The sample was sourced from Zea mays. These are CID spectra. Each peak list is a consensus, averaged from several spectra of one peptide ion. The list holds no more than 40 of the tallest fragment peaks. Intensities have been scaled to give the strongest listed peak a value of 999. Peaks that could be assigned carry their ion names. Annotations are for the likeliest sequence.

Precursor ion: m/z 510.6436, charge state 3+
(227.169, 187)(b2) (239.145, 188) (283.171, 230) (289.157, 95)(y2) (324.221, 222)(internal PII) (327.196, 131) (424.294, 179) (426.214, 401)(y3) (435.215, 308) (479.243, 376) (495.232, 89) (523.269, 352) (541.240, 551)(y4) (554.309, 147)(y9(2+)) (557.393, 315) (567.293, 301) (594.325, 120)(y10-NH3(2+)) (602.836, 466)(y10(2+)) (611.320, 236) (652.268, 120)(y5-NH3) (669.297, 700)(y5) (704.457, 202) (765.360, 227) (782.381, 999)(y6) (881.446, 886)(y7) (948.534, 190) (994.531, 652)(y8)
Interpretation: LLVPIIVLQN[+0.9840]HNR - confident
Modified residues: deamidation on N10
Molecular formula: C70H120N20O18
Calculated mass: 1528.9089 Da
Matched intensity: 63%
Backbone bonds with an ion: 10 of 12